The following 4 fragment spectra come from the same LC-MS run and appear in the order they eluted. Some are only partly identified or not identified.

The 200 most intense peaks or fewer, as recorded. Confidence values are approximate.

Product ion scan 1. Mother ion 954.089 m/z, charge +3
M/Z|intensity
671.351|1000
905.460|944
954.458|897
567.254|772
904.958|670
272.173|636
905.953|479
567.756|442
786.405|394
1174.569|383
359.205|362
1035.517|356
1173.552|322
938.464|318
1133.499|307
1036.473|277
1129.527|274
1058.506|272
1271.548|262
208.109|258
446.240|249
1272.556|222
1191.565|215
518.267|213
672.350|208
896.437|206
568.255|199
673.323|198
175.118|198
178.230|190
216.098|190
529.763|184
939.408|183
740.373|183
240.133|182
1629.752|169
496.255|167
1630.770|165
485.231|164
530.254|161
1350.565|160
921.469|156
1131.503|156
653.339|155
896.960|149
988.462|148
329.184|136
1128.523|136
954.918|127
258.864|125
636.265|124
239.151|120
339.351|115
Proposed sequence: KQAEDTISNASSQLSS[Phospho]PPTS[Phospho]PQSSPR
Reliability: low, 55%
Also possible: KQAEDTISNASSQLS[Phospho]SPPTS[Phospho]PQSSPR - very low, 25%
The doubt is over which residue is modified.
Taxon: Mus musculus
Precursor neutral mass: 2859.245 Da
Ions assigned for the leading candidate:
175.118: y1
216.098: internal-SQ
239.151: b2-H2O
240.133: b2-NH3
272.173: y2
329.184: internal-SQL
359.205: y3
446.240: y4
485.231: b9-H2O^2
518.267: y10-H3PO4^2
529.763: b10^2
567.254: y10^2
567.756: y10^2 M+1
568.255: y10^2 M+2
653.339: y6-H2O
671.351: y6
672.350: y6 M+1
673.323: b6
740.373: y7-H3PO4
786.405: b7
938.464: y9-H3PO4
939.408: y8
1035.517: y10-H3PO4
1058.506: b10
1128.523: b11-NH3
1133.499: y10
1629.752: b16-H3PO4

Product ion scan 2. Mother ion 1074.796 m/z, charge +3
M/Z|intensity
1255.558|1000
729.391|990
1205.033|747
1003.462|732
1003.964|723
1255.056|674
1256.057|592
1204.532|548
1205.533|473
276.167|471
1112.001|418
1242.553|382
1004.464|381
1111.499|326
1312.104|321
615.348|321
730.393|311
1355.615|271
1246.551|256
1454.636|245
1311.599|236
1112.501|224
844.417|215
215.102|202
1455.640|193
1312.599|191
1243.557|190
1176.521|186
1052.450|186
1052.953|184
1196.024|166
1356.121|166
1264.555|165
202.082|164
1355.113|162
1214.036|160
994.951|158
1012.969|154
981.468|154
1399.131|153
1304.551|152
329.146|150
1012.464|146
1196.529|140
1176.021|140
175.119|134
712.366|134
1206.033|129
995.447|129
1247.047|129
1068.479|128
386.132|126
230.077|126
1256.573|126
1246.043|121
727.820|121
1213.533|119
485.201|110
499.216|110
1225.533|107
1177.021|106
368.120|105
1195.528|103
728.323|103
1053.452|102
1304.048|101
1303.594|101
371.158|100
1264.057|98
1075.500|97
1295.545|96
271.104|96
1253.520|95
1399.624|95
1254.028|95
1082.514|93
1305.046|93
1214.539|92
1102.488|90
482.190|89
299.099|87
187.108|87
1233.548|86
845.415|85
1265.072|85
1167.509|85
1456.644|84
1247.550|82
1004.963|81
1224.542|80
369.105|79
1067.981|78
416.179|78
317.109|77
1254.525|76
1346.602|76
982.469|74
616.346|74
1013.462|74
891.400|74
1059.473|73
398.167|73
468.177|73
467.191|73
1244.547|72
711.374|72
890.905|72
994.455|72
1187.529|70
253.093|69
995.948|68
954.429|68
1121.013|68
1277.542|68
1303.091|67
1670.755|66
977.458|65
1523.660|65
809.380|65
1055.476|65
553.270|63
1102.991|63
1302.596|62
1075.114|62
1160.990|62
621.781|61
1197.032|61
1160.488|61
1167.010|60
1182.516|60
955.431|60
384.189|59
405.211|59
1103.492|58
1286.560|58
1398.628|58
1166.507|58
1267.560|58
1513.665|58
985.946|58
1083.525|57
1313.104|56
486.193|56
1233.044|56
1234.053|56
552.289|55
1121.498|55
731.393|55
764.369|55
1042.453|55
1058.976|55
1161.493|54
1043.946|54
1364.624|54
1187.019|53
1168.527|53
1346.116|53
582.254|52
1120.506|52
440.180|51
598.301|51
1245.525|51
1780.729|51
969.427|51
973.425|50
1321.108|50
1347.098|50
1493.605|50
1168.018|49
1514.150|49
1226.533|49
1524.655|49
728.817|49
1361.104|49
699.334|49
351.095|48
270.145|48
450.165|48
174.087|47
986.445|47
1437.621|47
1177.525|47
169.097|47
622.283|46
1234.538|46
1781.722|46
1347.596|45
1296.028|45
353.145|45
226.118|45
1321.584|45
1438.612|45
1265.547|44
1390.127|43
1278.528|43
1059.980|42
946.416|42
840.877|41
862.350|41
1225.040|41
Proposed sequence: VDNSSLTGESEPQTRS[Phospho]PDC[Carbamidomethyl]THDNPLETR
Reliability: fairly high, 95%
Mods: phosphorylation on S16 and carbamidomethylation on C19
Taxon: Mus musculus
Precursor neutral mass: 3221.366 Da
Ions assigned:
174.087: internal-NS-CO
175.119: y1
187.108: a2
202.082: internal-NS
215.102: b2
226.118: internal-PQ
230.077: internal-DN
253.093: internal-HD
276.167: y2
299.099: internal-DNS-H2O
317.109: internal-DNS
329.146: b3
398.167: b4-H2O
405.211: y3
416.179: b4
485.201: b5-H2O
615.348: y5
616.346: y5 M+1
621.781: y10^2
622.283: y10^2 M+1
699.334: b7-H2O
711.374: y6-H2O
712.366: y6-NH3
727.820: y12^2
728.323: y12^2 M+1
729.391: y6
730.393: y6 M+1
731.393: y6 M+2
844.417: y7
845.415: y7 M+1
890.905: y15-H3PO4^2
891.400: y15-H3PO4^2 M+1
981.468: y8
982.469: y8 M+1
1003.462: y17-H3PO4^2
1003.964: y17-H3PO4^2 M+1
1004.464: y17-H3PO4^2 M+2
1004.963: y17-H3PO4^2 M+3
1043.946: y17-NH3^2
1052.450: y17^2
1052.953: y17^2 M+1
1053.452: y17^2 M+2
1067.981: y18-H3PO4^2
1068.479: y18-H3PO4^2 M+1
1082.514: y9
1083.525: y9 M+1
1111.499: y19-H3PO4^2
1112.001: y19-H3PO4^2 M+1
1112.501: y19-H3PO4^2 M+2
1160.488: y19^2
1160.990: y19^2 M+1
1161.493: y19^2 M+2
1176.021: y20-H3PO4^2
1176.521: y20-H3PO4^2 M+1
1177.021: y20-H3PO4^2 M+2
1177.525: y20-H3PO4^2 M+3
1204.532: y21-H3PO4^2
1205.033: y21-H3PO4^2 M+1
1205.533: y21-H3PO4^2 M+2
1206.033: y21-H3PO4^2 M+3
1224.542: y10-H2O
1225.533: y10-NH3
1226.533: y10-NH3 M+1
1242.553: y10
1243.557: y10 M+1
1253.520: y21^2
1254.028: y21^2 M+1
1254.525: y21^2 M+2
1255.056: y22-H3PO4^2
1255.558: y22-H3PO4^2 M+1
1256.057: y22-H3PO4^2 M+2
1304.048: y22^2
1304.551: y22^2 M+1
1305.046: y22^2 M+2
1311.599: y23-H3PO4^2
1312.104: y23-H3PO4^2 M+1
1312.599: y23-H3PO4^2 M+2
1313.104: y23-H3PO4^2 M+3
1355.113: y24-H3PO4^2
1355.615: y24-H3PO4^2 M+1
1356.121: y24-H3PO4^2 M+2
1398.628: y25-H3PO4^2
1399.131: y25-H3PO4^2 M+1
1399.624: y25-H3PO4^2 M+2
1437.621: y12-NH3
1454.636: y12
1455.640: y12 M+1
1456.644: y12 M+2
1523.660: y13-H3PO4
1524.655: y13-H3PO4 M+1
1670.755: b16-H3PO4

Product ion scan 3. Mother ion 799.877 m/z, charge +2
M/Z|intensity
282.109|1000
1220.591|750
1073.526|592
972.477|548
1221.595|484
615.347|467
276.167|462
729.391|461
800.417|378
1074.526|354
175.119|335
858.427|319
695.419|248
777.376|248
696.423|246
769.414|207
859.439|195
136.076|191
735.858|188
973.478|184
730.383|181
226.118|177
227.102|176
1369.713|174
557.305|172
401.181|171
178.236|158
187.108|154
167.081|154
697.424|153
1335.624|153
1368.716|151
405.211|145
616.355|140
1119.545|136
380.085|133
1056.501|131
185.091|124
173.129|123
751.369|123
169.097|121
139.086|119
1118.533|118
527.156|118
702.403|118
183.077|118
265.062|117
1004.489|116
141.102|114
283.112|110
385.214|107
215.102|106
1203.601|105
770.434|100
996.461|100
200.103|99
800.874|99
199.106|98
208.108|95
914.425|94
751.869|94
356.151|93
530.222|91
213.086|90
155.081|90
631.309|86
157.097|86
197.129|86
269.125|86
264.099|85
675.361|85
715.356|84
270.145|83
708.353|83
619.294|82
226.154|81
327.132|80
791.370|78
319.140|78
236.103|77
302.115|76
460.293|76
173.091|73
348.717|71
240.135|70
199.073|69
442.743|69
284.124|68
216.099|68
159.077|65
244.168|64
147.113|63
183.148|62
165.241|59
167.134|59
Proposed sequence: T[Phospho]VSLNNLSADEVTR
Reliability: low, 50%
Also possible: TVS[Phospho]LNNLSADEVTR - low, 40%
The doubt is over which residue is modified.
Taxon: Mus musculus
Precursor neutral mass: 1597.739 Da
Ions assigned for the leading candidate:
175.119: y1
270.145: b3-H3PO4
276.167: y2
619.294: y5
777.376: y7
791.370: parent-NH3^2
1004.489: y9
1118.533: y10
1119.545: y10 M+1

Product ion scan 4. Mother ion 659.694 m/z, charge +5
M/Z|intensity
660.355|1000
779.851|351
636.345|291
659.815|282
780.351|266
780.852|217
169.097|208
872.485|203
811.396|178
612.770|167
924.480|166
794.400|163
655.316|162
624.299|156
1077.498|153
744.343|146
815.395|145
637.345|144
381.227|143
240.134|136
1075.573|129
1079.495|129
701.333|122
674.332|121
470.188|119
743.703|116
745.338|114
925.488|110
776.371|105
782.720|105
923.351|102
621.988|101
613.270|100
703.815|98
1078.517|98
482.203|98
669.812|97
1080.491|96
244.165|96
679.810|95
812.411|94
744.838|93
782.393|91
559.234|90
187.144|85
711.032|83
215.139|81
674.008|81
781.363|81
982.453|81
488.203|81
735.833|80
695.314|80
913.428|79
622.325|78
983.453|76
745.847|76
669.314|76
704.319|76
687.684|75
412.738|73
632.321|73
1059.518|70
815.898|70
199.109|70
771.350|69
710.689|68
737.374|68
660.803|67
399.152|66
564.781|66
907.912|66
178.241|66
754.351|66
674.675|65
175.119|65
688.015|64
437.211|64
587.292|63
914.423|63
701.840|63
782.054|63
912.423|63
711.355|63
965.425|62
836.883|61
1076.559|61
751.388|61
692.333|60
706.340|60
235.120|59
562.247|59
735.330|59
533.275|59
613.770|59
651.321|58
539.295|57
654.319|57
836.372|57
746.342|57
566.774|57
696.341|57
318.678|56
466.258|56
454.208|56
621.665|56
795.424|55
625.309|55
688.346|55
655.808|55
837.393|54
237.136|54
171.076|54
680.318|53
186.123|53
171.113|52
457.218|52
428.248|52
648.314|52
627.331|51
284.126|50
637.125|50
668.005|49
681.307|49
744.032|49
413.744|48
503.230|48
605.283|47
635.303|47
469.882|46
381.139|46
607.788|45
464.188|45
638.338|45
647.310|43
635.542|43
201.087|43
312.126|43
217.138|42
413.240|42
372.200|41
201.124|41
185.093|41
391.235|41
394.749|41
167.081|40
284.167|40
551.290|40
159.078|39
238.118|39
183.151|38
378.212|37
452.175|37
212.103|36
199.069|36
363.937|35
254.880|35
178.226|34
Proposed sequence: TPS[Phospho]ELHNDNFSLSTIAEGSHPNDDPSAPHK
Reliability: low, 40%
Also possible: T[Phospho]PSELHNDNFSLSTIAEGSHPNDDPSAPHK - very low, 30%; TPSELHNDNFS[Phospho]LSTIAEGSHPNDDPSAPHK - very low, 15%
The doubt is over which residue is modified.
Taxon: Mus musculus
Precursor neutral mass: 3293.434 Da
Ions assigned for the leading candidate:
171.113: a2
199.109: b2
318.678: y6^2
381.227: y3
464.188: internal-HPND
539.295: y5
607.788: y11^2
612.770: b11-H3PO4^2
613.270: b11-H3PO4^2 M+1
613.770: b11-H3PO4^2 M+2
636.345: y6
637.345: y6 M+1
647.310: b6-H3PO4
669.314: b12-H3PO4^2
669.812: b12-H3PO4^2 M+1
679.810: y13^2
680.318: y13^2 M+1
735.330: y14-H2O^2
735.833: y14-H2O^2 M+1
779.851: y15^2
780.351: y15^2 M+1
780.852: y15^2 M+2
1077.498: y10

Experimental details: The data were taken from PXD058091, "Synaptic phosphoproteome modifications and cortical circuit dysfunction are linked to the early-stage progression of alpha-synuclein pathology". The biological material was derived from Mus musculus. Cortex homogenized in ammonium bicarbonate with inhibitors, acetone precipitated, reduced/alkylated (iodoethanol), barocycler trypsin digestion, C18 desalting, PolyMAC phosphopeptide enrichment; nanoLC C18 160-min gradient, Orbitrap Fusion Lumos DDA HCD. Sample details: strain: C57; material: sensorimotor cortex homogenate; treatment: monomeric alpha-synuclein (control); time: 3 months post-injection; extract: phosphopeptide enrichment (PolyMAC). The peptides result from digestion with trypsin. Instrument and fragmentation method: Orbitrap Fusion Lumos, HCD.